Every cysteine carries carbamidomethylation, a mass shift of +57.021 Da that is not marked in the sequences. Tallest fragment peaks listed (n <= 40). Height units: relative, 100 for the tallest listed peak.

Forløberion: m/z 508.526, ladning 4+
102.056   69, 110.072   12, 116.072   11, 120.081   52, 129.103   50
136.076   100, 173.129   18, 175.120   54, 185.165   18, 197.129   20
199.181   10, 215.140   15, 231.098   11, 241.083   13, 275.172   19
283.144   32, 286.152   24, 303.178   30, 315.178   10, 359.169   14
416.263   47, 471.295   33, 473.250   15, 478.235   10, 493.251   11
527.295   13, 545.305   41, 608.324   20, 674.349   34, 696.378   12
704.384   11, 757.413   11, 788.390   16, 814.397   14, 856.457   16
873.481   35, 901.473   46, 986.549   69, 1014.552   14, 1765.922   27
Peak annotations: Imm-E at 102.06, y1 at 175.12, y2-NH3 at 286.15, y2 at 303.18, int GTR at 315.18, y3 at 416.26, y4-H2O at 527.30, y4 at 545.31, y5 at 674.35, b7 at 788.39, a8 at 873.48, b8 at 901.47, b9 at 1014.55
Peptide: SGTRKEELLLTEEELQR
Confidence in the match: 99%
Mods: none | Formula: C85H147N25O32 | Intensity explained: 40% | Bond coverage: 8 of 16 | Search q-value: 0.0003 | Neutral mass: 2030.075 Da | Order taken from the database: S1-E7, L10-E12

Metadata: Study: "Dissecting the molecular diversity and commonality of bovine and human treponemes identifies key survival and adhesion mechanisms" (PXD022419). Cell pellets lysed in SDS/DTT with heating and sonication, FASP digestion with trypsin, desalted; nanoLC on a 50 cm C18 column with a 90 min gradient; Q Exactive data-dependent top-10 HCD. Recorded for this sample: material: cell pellet. The proteins underwent trypsin digestion. The measurements were made on Q Exactive.